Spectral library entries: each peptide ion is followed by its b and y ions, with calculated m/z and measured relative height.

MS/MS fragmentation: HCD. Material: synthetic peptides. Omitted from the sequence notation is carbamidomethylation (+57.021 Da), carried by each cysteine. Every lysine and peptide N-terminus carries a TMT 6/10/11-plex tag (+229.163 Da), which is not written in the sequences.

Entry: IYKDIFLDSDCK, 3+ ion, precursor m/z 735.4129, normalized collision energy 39
343.254 18 b_1
376.276 13 y_1
432.291 4 b_3^2
489.805 100 b_4^2
506.318 5 b_2
536.306 36 y_2
546.347 18 b_5^2
619.881 18 b_6^2
651.333 5 y_3
676.423 5 b_7^2
733.937 16 b_8^2
738.365 21 y_4
777.453 1 b_9^2
834.966 6 b_10^2
849.960 2 y_10^2
853.392 11 y_5
931.492 4 y_11^2
966.476 6 y_6
978.602 5 b_4
1091.687 2 b_5
1113.545 6 y_7
1226.629 4 y_8
1341.656 1 y_9
1466.866 1 b_8

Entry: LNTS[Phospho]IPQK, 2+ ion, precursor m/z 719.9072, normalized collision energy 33
343.254 34 b_1
376.276 39 y_1
457.297 20 b_2
504.334 5 y_2
558.345 11 b_3
601.387 100 y_3
714.471 14 y_4

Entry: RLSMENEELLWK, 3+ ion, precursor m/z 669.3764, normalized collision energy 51
193.639 7 b_1^2
293.697 7 b_3^2
359.218 7 b_4^2
376.276 100 y_1
386.271 24 b_1
423.739 30 b_5^2
480.760 30 b_6^2
545.282 13 b_7^2
562.355 54 y_2
586.387 9 b_3
675.439 19 y_3
717.428 7 b_4
846.471 16 b_5
960.513 15 b_6
1089.556 12 b_7
1218.599 9 b_8

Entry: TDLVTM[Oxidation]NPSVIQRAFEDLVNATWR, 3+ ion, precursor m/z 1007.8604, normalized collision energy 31
446.245 75 b_2
559.329 25 b_3
658.397 25 b_4
859.478 100 y_7
974.505 25 y_8
1001.529 25 y_17^2
1082.051 75 b_17^2
1288.668 50 y_22^2

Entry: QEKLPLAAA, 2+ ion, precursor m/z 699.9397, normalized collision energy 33
161.092 1 y_2
232.129 1 y_3
358.229 7 b_1
442.266 10 y_5
479.310 43 b_4^2
487.271 6 b_2
527.837 11 b_5^2
555.350 1 y_6
584.379 77 b_6^2
619.897 100 b_7^2
655.416 65 b_8^2
844.529 4 b_3
912.608 3 y_7
957.613 7 b_4
1041.651 3 y_8

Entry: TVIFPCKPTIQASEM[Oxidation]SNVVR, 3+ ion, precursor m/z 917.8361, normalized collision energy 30
175.119 23 y_1
274.187 4 y_2
331.218 24 b_1
430.286 34 b_2
487.299 5 y_4
543.370 53 b_3
574.331 4 y_5
652.894 100 b_7^2
690.439 53 b_4
701.420 4 b_8^2
721.366 9 y_6
724.364 3 y_13^2
751.944 21 b_9^2
808.486 37 b_10^2
872.515 34 b_11^2
902.993 4 y_14^2
908.034 21 b_12^2
937.441 7 y_8
947.522 4 b_6
951.550 12 b_13^2
1008.478 13 y_9
1016.071 21 b_14^2
1031.535 59 y_16^2
1089.589 5 b_15^2
1105.069 29 y_17^2
1133.105 4 b_16^2
1136.536 16 y_10
1161.611 20 y_18^2
1190.126 7 b_17^2
1211.145 12 y_19^2
1239.661 6 b_18^2
1249.620 6 y_11
1289.195 16 b_19^2
1304.780 4 b_7
1447.721 26 y_13

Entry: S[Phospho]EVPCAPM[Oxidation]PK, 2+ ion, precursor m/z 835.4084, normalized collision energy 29
376.276 19 y_1
397.169 23 b_1
473.328 83 y_2
523.272 10 y_7^2
526.211 15 b_2
625.280 100 b_3
717.417 31 y_4
788.454 9 y_5
882.363 7 b_5
953.400 7 b_6
1045.537 49 y_7
1144.606 6 y_8

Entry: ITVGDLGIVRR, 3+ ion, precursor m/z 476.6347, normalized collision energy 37
175.119 36 y_1
215.648 1 y_3^2
331.220 2 y_2
343.254 17 b_1
357.243 100 y_6^2
414.756 2 y_7^2
430.288 7 y_3
444.302 29 b_2
492.801 2 y_9^2
543.325 10 y_10^2
543.370 7 b_3
600.392 28 b_4
627.393 5 b_10^2
713.478 7 y_6
715.419 95 b_5
828.503 5 y_7
885.524 20 y_8
984.595 2 y_9
998.608 3 b_8
1085.643 3 y_10
1097.677 2 b_9

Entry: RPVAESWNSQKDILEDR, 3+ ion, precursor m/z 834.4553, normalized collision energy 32
175.119 100 y_1
290.146 55 y_2
386.271 58 b_1
391.740 2 b_5^2
419.188 5 y_3
435.256 2 b_6^2
528.295 2 b_7^2
532.273 6 y_4
582.393 2 b_3
585.317 9 b_8^2
623.354 2 y_8^2
628.833 2 b_9^2
645.357 55 y_5
666.870 10 y_9^2
692.862 2 b_10^2
723.891 5 y_10^2
760.384 6 y_6
816.931 4 y_11^2
860.447 13 y_12^2
869.504 3 b_6
871.491 7 b_11^2
924.968 2 y_13^2
929.005 54 b_12^2
960.487 4 y_14^2
985.547 8 b_13^2
1042.089 5 b_14^2
1058.547 42 y_16^2
1106.610 24 b_15^2
1117.641 2 y_7
1164.123 45 b_16^2
1169.626 2 b_8

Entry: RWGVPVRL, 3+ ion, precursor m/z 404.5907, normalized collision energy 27
132.102 8 y_1
193.639 17 b_1^2
194.139 3 y_3^2
242.666 38 y_4^2
286.679 6 b_2^2
288.203 3 y_2
315.190 7 b_3^2
364.724 47 b_4^2
386.271 4 b_1
387.271 7 y_3
413.250 15 b_5^2
413.750 4 y_7^2
462.784 47 b_6^2
484.324 100 y_4
583.393 3 y_5
640.414 7 y_6
728.440 3 b_4
826.493 7 y_7

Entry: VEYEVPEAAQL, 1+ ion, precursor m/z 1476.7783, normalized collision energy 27
260.160 1 y_2
329.239 6 b_1
458.281 10 b_2
621.345 8 b_3
628.330 24 y_6
727.398 4 y_7
750.387 42 b_4
849.456 100 b_5
946.508 1 b_6
1075.551 6 b_7
1146.588 7 b_8
1148.547 1 y_10
1217.625 6 b_9
1345.684 2 b_10

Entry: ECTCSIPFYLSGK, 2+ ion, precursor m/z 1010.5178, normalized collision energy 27
359.213 25 b_1
376.276 16 y_1
433.297 27 y_2
519.243 12 b_2
520.329 41 y_3
620.291 11 b_3
633.413 22 y_4
780.322 9 b_4
796.477 12 y_5
867.354 29 b_5
943.545 4 y_6
980.438 90 b_6
1040.598 100 y_7
1153.682 5 y_8
1224.559 5 b_8
1240.714 5 y_9
1387.622 4 b_9
1400.745 2 y_10
1500.706 4 b_10
1661.823 2 y_12